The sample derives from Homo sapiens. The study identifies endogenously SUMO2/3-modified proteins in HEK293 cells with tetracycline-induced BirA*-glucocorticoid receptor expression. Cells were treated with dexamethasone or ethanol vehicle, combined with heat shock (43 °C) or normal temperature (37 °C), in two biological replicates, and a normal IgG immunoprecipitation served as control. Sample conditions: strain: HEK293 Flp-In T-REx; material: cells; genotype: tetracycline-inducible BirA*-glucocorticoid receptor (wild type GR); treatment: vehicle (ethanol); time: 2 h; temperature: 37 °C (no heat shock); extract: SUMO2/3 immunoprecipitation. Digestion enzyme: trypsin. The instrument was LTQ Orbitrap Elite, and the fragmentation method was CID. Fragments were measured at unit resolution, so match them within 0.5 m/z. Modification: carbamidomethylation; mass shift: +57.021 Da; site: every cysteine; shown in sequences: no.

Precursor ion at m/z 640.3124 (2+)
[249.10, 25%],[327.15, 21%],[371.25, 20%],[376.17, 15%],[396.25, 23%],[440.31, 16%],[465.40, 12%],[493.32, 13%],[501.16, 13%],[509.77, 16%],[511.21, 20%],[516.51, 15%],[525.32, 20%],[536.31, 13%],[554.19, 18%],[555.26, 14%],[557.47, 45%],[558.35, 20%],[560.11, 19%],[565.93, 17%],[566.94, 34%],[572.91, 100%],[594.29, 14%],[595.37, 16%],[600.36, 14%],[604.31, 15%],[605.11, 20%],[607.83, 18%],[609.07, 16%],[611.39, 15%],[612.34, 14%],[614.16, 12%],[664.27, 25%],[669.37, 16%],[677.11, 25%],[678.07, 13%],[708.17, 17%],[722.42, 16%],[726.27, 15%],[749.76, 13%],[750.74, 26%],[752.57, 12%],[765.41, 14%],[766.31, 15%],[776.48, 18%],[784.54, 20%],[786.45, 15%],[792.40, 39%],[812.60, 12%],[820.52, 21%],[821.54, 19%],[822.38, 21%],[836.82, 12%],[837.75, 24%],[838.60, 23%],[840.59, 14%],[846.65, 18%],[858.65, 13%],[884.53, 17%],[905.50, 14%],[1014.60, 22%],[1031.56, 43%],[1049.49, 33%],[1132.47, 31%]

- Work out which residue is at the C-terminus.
  Glutamate [E].

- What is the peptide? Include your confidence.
  VINLNDNTFTE - 0.99

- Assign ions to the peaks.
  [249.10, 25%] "y(2)",[327.15, 21%] "b(3)",[371.25, 20%] "?",[376.17, 15%] "?",[396.25, 23%] "y(3)",[440.31, 16%] "b(4)",[465.40, 12%] "?",[493.32, 13%] "?",[501.16, 13%] "?",[509.77, 16%] "?",[511.21, 20%] "?",[516.51, 15%] "?",[525.32, 20%] "?",[536.31, 13%] "b(5)-H2O",[554.19, 18%] "b(5)",[555.26, 14%] "?",[557.47, 45%] "?",[558.35, 20%] "?",[560.11, 19%] "?",[565.93, 17%] "?",[566.94, 34%] "?",[572.91, 100%] "?",[594.29, 14%] "?",[595.37, 16%] "?",[600.36, 14%] "?",[604.31, 15%] "?",[605.11, 20%] "?",[607.83, 18%] "?",[609.07, 16%] "?",[611.39, 15%] "y(5)",[612.34, 14%] "?",[614.16, 12%] "?",[664.27, 25%] "?",[669.37, 16%] "b(6)",[677.11, 25%] "?",[678.07, 13%] "?",[708.17, 17%] "?",[722.42, 16%] "?",[726.27, 15%] "y(6)",[749.76, 13%] "?",[750.74, 26%] "?",[752.57, 12%] "?",[765.41, 14%] "b(7)-H2O",[766.31, 15%] "b(7)-NH3",[776.48, 18%] "?",[784.54, 20%] "?",[786.45, 15%] "?",[792.40, 39%] "?",[812.60, 12%] "?",[820.52, 21%] "?",[821.54, 19%] "?",[822.38, 21%] "?",[836.82, 12%] "?",[837.75, 24%] "?",[838.60, 23%] "?",[840.59, 14%] "?",[846.65, 18%] "?",[858.65, 13%] "?",[884.53, 17%] "b(8)",[905.50, 14%] "?",[1014.60, 22%] "?",[1031.56, 43%] "b(9)",[1049.49, 33%] "?",[1132.47, 31%] "b(10)"

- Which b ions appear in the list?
  b3, b4, b5, b6, b8, b9 and b10.